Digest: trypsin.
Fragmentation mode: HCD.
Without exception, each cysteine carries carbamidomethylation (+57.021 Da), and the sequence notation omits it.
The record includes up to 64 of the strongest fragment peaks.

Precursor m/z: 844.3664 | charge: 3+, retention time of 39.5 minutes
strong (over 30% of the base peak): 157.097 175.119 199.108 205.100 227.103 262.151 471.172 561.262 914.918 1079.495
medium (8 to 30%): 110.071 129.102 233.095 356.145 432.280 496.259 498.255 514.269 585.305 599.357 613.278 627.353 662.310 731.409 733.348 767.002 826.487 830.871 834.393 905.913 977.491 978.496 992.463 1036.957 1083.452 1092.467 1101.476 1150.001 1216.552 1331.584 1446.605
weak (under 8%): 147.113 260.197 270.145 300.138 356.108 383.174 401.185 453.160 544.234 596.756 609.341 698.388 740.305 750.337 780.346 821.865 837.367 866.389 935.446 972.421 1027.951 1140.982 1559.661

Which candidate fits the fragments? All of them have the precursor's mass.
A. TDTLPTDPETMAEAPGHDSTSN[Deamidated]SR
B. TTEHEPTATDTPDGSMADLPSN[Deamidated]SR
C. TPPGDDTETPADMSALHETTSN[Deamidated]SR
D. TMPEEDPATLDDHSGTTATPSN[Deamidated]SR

D. The number of matched b and y ions is 2 for A, 4 for B, 3 for C and 20 for D.

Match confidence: confident, 99%
Fragment matches: {"110.07": "immonium H", "175.12": "y1", "199.11": "internal-TP", "205.10": "a2", "227.10": "internal-PE", "233.10": "b2", "262.15": "y2", "270.15": "internal-PAT", "356.15": "internal-PEE", "471.17": "internal-PEED", "498.26": "internal-PATLD", "544.23": "y5-NH3", "561.26": "y5", "613.28": "internal-PATLDD", "662.31": "y6", "733.35": "y7", "767.00": "y22³⁺", "780.35": "y15²⁺", "821.87": "y16-H2O²⁺", "830.87": "y16²⁺", "834.39": "y8", "866.39": "y17²⁺", "905.91": "y18-H2O²⁺", "914.92": "y18²⁺", "935.45": "y9", "992.46": "y10", "1027.95": "y20-H2O²⁺", "1036.96": "y20²⁺", "1079.50": "y11", "1092.47": "y21-H2O²⁺", "1101.48": "y21²⁺", "1150.00": "y22²⁺", "1216.55": "y12", "1331.58": "y13", "1446.61": "y14"}